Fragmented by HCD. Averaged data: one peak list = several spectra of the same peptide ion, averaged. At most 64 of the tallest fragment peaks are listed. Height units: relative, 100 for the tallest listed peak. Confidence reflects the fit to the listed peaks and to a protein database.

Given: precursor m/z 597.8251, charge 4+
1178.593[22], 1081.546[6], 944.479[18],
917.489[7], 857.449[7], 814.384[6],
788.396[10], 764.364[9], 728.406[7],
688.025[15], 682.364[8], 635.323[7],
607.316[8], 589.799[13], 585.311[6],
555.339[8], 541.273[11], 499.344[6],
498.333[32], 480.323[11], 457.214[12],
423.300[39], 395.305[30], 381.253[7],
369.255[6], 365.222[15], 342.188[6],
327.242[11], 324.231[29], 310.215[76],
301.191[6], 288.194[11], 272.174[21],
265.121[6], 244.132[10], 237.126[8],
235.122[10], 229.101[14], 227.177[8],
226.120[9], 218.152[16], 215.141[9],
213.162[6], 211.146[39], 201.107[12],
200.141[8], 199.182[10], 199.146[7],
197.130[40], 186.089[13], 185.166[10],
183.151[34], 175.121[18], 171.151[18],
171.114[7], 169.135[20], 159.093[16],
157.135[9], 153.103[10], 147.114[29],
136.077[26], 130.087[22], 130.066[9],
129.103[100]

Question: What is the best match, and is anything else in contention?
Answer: KVVPMLDKLWPHSESYIFAK, high

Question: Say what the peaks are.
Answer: y1-H2O (129.103), y1-NH3 (130.087), imm Y (136.077), y1 (147.114), imm W (159.093), y2-H2O (200.141), b2-NH3 (211.146), y2 (218.152), b3-NH3 (310.215), b3 (327.242), internal PML (342.188), y3 (365.222), internal PMLD (457.214), y9^2+ (541.273), b5 (555.339), internal PMLDK (585.311), y10^2+ (589.799), y17^3+ (688.025), y6 (728.406), y7 (857.449), y15^2+ (917.489), y8 (944.479), y9 (1081.546), y10 (1178.593)